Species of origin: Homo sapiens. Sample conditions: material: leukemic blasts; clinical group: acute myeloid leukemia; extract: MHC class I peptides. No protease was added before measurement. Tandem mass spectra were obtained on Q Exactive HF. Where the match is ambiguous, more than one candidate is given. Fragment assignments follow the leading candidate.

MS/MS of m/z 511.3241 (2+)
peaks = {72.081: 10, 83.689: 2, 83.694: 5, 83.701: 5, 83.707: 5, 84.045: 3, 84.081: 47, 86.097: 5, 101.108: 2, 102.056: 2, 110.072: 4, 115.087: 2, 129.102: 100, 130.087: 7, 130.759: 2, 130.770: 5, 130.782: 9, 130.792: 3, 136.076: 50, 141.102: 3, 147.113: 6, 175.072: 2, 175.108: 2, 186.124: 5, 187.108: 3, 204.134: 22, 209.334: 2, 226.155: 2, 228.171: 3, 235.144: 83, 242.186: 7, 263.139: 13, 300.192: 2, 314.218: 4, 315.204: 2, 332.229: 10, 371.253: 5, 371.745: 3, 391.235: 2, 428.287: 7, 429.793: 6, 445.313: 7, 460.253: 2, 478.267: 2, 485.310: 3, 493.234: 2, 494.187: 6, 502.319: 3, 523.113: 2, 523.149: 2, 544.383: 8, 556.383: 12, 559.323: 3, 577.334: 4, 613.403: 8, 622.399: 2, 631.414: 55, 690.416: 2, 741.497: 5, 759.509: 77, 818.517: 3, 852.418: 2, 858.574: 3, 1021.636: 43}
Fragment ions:
  72.081 imm(V)
  84.081 imm(K-NH3)
  86.097 imm(L/I)
  101.108 imm(K)
  129.102 y1-H2O+
  130.087 y1-NH3+
  136.076 imm(Y)
  147.113 y1+
  186.124 y2-H2O+
  187.108 y2-NH3+
  204.134 y2+
  228.171 int. VK
  235.144 a2+
  242.186 int. KL
  263.139 b2+
  300.192 int. LSV
  314.218 y3-H2O+
  315.204 y3-NH3+
  332.229 y3+
  371.253 y7-H2O++
  371.745 y7-NH3++
  391.235 b3+
  428.287 int. VKLS
  429.793 y8++
  502.319 p-H2O++
  613.403 y6-H2O+
  631.414 y6+
  690.416 b6+
  741.497 y7-H2O+
  759.509 y7+
  818.517 b7+
  858.574 y8+
  1021.636 p+
Candidate sequences:
* YVKLSVKGK, 0.45
* YVKSLVGKK, 0.20
* YVKLSVGKK, 0.10
* something unlisted, 0.25
Neutral mass: 1020.634 Da